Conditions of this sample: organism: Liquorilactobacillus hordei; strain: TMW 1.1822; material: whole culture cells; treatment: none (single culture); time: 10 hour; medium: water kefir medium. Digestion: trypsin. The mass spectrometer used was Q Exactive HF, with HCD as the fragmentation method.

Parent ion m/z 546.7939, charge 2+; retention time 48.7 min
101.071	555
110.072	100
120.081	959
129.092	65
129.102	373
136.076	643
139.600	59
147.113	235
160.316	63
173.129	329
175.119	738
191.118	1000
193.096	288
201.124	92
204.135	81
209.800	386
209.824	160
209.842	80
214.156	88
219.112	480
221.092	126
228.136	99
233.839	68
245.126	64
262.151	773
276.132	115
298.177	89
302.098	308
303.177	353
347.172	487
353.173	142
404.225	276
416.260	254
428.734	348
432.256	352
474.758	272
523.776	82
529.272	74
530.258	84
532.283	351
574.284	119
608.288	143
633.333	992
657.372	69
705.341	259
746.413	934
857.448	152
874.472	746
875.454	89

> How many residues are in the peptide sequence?
It contains 9 residues.

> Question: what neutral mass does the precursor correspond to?
Mass (neutral) 1091.573 Da, computed as (m/z − 1.00728) × 2.

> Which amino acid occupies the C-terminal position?
That is arginine (R).

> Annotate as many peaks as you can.
y1 +R (175.119); y2 +Q (303.177); y3 +T (404.225); y4 +Q (532.283); y5 +T (633.333); y6 +L (746.413); y7 +Q (874.472); b2 +AF (219.112); b3 +Q (347.172); y7-NH3 (857.448); y7-H2O^2 (428.734); a2 (191.118); int FQ (276.132); Q immonium (101.071); F immonium (120.081)

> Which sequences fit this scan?
1. AFQLTQTQR	99%